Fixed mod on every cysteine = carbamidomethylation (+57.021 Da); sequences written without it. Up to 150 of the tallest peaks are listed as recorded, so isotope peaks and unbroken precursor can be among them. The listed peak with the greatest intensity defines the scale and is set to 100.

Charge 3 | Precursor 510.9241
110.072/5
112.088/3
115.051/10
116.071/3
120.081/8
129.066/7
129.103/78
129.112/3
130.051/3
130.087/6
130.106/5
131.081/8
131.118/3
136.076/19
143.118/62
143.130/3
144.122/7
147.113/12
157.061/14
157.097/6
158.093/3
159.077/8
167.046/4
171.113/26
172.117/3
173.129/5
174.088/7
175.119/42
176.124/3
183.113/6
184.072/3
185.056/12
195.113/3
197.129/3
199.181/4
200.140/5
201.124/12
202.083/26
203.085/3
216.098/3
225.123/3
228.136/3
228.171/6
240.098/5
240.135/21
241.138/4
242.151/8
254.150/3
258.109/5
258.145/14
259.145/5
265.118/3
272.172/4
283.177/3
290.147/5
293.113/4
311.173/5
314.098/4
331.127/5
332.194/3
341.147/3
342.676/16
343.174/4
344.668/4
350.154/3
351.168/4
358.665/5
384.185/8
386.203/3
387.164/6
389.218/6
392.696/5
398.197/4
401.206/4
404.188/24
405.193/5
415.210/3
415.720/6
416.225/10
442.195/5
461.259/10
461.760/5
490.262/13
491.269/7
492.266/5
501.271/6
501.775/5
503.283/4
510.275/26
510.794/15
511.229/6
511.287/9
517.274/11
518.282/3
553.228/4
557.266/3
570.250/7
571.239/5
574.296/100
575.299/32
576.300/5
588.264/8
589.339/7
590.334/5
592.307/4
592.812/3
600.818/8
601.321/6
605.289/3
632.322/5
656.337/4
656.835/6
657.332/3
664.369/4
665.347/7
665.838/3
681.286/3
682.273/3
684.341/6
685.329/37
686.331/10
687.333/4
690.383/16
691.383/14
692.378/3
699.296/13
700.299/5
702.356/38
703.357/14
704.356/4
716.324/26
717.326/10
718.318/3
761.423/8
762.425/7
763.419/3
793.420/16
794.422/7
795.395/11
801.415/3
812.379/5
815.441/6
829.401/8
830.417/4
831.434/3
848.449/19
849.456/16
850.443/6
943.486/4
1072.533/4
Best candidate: SNEKEQLQGLNDR
P(correct): 0.99
Formula: C61H103N21O25
Monoisotopic mass: 1529.7434 Da
Mass error: +4.6 ppm
Explained intensity: 45%
From protein: Neurofilament medium polypeptide (Nefm, P08553)
Residues: 97-109
Organism: Mus musculus
Measured neutral mass: 1529.750 Da
Residues the ladder does not order: S1-N2
Fragment ions: y5 574.296, y1 175.119, y6 702.356, y6-NH3 685.329, y5 M+1 575.299, b6 716.324, b2 202.083, y3 404.188, y6-H2O^2 342.676, y6 M+1 703.357, b6-NH3 699.296, b2-NH3 185.056, y4 517.274, y6-NH3 M+1 686.331, b6 M+1 717.326, b5 588.264, internal QL 242.151, b7 829.401, y10^2 600.818, b5-H2O 570.250, a2 174.088, y11^2 665.347, y10^2 M+1 601.321, y7 815.441, y3-NH3 387.164, y6-H2O 684.341, y11-NH3^2 656.835, b4-NH3 442.195, b3 331.127, internal EQ-H2O 240.098, y2 290.147, b7-NH3 812.379, y3 M+1 405.193, internal LN-CO 200.140, b6^2 358.665, b6-NH3 M+1 700.299, internal EQ 258.109, y5 M+2 576.300, b5-NH3 571.239, y6-NH3 M+2 687.333, y6-H2O^2 M+1 343.174, y10-NH3^2 592.307, y6 M+2 704.356, y9 1072.533, b3-NH3 314.098, y11-H2O^2 656.337, y5-NH3 557.266, a7 801.415, y4 M+1 518.282, y11-NH3^2 M+1 657.332, y10-NH3^2 M+1 592.812, y1 M+1 176.124, b6-NH3^2 350.154, internal KEQ 386.203, b2 M+1 203.085, b7^2 415.210, imm. R 129.112, internal LN 228.136, imm. R-NH3 112.088, y1-NH3 158.093, b2-H2O 184.072
Further peaks fit a co-eluting peptide: GLSATVTGGQK, charge 2, m/z 509.78; its peaks: y1 147.113, b2 171.113, b3 258.145, y3 332.194, y4 389.218, y5 490.262, y7 690.383, y9 848.449

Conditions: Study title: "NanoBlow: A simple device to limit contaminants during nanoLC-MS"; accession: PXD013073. In terms of species, the sample is from Mus musculus. The sample was digested using trypsin. Instrument: Q Exactive, HCD.